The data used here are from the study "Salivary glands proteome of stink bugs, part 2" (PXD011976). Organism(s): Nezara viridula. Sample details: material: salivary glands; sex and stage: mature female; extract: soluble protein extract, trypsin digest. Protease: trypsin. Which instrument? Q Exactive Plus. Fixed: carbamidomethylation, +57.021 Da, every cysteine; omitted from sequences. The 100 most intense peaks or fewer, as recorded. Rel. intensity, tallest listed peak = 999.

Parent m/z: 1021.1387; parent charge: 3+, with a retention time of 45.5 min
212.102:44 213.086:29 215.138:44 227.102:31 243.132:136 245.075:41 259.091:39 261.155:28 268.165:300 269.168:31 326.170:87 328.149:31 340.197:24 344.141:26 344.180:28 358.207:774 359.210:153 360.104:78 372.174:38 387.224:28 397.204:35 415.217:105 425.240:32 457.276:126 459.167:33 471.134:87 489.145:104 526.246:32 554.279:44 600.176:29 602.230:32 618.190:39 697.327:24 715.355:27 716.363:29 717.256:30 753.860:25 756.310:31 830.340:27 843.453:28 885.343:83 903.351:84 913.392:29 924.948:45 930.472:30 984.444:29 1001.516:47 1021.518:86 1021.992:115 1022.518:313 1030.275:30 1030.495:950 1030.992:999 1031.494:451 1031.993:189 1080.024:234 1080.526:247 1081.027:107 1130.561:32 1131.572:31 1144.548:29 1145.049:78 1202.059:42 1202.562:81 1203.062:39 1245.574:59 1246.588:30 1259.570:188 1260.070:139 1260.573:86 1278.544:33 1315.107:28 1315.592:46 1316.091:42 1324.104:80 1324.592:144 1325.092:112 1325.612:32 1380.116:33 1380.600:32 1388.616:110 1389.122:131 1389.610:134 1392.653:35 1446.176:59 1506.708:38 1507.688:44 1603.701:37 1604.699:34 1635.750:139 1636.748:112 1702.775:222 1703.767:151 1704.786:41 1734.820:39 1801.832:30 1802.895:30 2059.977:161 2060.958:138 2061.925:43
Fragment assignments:
m/z 261.155: y2 +NK
m/z 358.207: y3 +P
m/z 457.276: y4 +V
m/z 715.355: y6 +EE
m/z 843.453: y7 +K
m/z 930.472: y8 +S
m/z 1001.516: y9 +A
m/z 1130.561: y10 +E
m/z 1245.574: y11 +D
m/z 1392.653: y12 +F
m/z 1506.708: y13 +N
m/z 753.860: y13 2+
m/z 1635.750: y14 +E
m/z 1734.820: y15 +V
m/z 2059.977: y18 +PDL
m/z 1030.495: y18 2+
m/z 1080.024: y19 2+ +V
m/z 1144.548: y20 2+ +E
m/z 1202.059: y21 2+ +D
m/z 1259.570: y22 2+ +D
m/z 1324.104: y23 2+ +E
m/z 1388.616: y24 2+ +E
m/z 415.217: b4
m/z 903.351: b8
m/z 340.197: y3-H2O
m/z 1315.107: y23-H2O 2+
m/z 1315.592: y23-NH3 2+
m/z 1380.116: y24-NH3 2+
m/z 268.165: b3-H2O
m/z 397.204: b4-H2O
m/z 526.246: b5-H2O
m/z 756.310: b7-H2O
m/z 885.343: b8-H2O
m/z 387.224: a4
m/z 212.102: internal-PN
m/z 213.086: internal-PD
m/z 215.138: internal-TI
m/z 243.132: internal-IE
m/z 245.075: internal-ED
m/z 259.091: internal-EE
m/z 326.170: internal-EVP
m/z 344.141: internal-DEV
m/z 344.180: internal-TIE
m/z 360.104: internal-EDD
m/z 372.174: internal-IEE
m/z 425.240: internal-VPDL
m/z 459.167: internal-DDEV
m/z 489.145: internal-EEDD
m/z 554.279: internal-PDLVE
m/z 269.168: b3-H2O isotope
m/z 359.210: y3 isotope
m/z 1030.992: y18 2+ isotope
m/z 1031.494: y18 2+ 2nd isotope
m/z 1031.993: y18 2+ 3rd isotope
m/z 1080.526: y19 2+ isotope
m/z 1081.027: y19 2+ 2nd isotope
m/z 1131.572: y10 isotope
m/z 1145.049: y20 2+ isotope
m/z 1202.562: y21 2+ isotope
m/z 1203.062: y21 2+ 2nd isotope
m/z 1260.070: y22 2+ isotope
m/z 1260.573: y22 2+ 2nd isotope
m/z 1316.091: y23-NH3 2+ isotope
m/z 1389.122: y24 2+ isotope
m/z 1636.748: y14 isotope
Matches:
#1 ATIEEDDEVPDLVENFDEASKEEVPNK (99%)
Modified residues: none; Calculated mass: 3060.3935 Da; Precursor mass error: +0.2 ppm; Matched intensity: 77%; Bond coverage: 20 of 26; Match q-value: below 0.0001; Source protein: Transcription factor BTF3 (NEZAVI_LOCUS12639, A0A9P0MUR0)